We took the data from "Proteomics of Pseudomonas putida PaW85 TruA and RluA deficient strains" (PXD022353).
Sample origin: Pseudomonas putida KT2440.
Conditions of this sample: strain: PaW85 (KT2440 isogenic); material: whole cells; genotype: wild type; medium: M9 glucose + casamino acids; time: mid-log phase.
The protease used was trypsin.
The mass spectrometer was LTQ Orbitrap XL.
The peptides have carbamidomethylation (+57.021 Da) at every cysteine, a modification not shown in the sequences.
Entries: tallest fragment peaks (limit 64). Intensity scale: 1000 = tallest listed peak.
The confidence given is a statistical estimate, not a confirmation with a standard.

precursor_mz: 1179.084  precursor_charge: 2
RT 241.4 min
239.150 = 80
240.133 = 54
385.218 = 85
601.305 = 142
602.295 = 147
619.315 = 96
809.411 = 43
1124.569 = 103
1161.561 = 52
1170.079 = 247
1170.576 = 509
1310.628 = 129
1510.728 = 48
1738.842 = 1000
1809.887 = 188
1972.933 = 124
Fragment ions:
y7 809.41
y10 1124.57
y12 1310.63
y14 1510.73
y16 1738.84
y17 1809.89
y18 1972.93
b3 385.22
b5 619.32
b2-H2O 239.15
b2-NH3 240.13
b5-H2O 601.31
b5-NH3 602.30
precursor-H2O++ 1170.08
precursor-NH3++ 1170.58
Peptide: QKQYAPMSIADMALSLYAAER
Confidence in the match: good, 90%
PTMs: none | Molecular formula: C103H165N27O32S2 | Monoisotopic mass: 2356.1555 Da | Share of listed intensity explained: 98% | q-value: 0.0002 | Source protein: ATP synthase subunit alpha (atpA, Q88BX2) | Organism: Pseudomonas putida | Observed mass: 2356.153 Da | Order not fixed by the main ion series: Q1-Q3, P6-M7, S8-I9, A10-D11, M12-L14, S15-R21